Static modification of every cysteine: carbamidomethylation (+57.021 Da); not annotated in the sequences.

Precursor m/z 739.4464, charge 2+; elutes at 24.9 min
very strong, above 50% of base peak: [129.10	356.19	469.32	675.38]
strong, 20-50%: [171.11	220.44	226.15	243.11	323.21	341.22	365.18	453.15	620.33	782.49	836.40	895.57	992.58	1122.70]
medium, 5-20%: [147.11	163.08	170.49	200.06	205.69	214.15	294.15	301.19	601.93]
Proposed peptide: IGGQLNLANKPPKK, probability 90%
Mods: none
Chemical formula: C66H116N20O18
Monoisotopic mass: 1476.8776 Da
Precursor error: +0.4 ppm
Share of listed intensity explained: 53%
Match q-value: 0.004
Marked peaks: 129.10 = y1-H2O+; 147.11 = y1+; 171.11 = b2+; 243.11 = GGQ internal; 323.21 = KPP internal; 341.22 = LNL internal; 356.19 = b4+; 469.32 = y4+; 782.49 = y7+; 895.57 = y8+; 1122.70 = y10+

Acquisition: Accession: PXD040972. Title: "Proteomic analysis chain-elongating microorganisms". Experimental condition: organism: Clostridium kluyveri-dominated enrichment culture; material: cell pellet; medium: mineral medium. The digestion used trypsin. Measured on Q Exactive (HCD).